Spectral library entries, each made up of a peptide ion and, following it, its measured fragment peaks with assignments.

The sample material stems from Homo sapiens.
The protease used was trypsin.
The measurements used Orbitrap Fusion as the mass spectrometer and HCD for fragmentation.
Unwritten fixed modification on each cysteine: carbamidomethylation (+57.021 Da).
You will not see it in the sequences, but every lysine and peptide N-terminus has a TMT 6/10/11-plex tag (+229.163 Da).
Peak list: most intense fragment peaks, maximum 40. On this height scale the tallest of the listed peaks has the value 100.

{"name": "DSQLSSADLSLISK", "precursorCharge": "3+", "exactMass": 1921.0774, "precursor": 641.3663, "moz": [120.081,136.075,159.076,173.128,175.119,183.113,199.108,201.123,226.253,226.286,227.102,230.170,248.181,274.102,298.139,337.188,361.135,376.274,406.207,415.217,416.234,457.295,463.307,473.324,513.336,528.333,529.324,560.286,576.391,645.374,673.371,689.477,742.396,760.401,776.509,829.420,847.436,918.480,1033.498,1215.604], "abundance": [46,27,8,10,13,7,9,14,9,11,14,67,30,14,9,9,9,75,8,11,11,10,100,8,13,48,17,51,63,9,39,17,9,22,18,12,15,9,62,22], "ion": ["","","int. SA","int. LS-CO","","int. LS-H2O","","int. LS","","","","whole tag","","int. SAD","","","int. SSAD","y1","","","","","y2","","","","y8-H2O 2+","b3","y3","a4","b4","y4","b5-H2O","b5","y5","b6-H2O","b6","b7","b8","b10-H2O"]}
Reliability: confident, 99%

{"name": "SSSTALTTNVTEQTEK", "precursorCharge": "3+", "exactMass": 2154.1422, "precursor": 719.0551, "moz": [185.091,203.102,216.098,226.262,230.170,323.173,332.179,361.209,376.276,388.721,430.240,439.243,471.759,480.763,487.309,491.269,505.318,574.303,587.306,592.313,606.365,635.360,638.320,645.340,663.350,716.411,717.398,734.425,776.435,845.457,859.475,863.466,877.485,946.500,960.522,964.513,978.525,1064.576,1074.566,1092.572], "abundance": [13,12,11,12,34,13,10,9,44,8,13,13,17,17,7,7,38,10,17,27,50,10,7,6,100,11,16,27,65,8,12,22,26,6,12,38,8,6,6,21], "ion": ["int. TT-H2O","int. TT","int. TN","","whole tag","","","","y1","","","","","","y2-H2O","b3","y2","b4-H2O","","b4","y3","a5","","b5-H2O","b5","y4-H2O","y4-NH3","y4","b6","y5-H2O","b7-H2O","y5","b7","y6-H2O","b8-H2O","y6","b8","a9","b9-H2O","b9"]}
Reliability: confident, 99%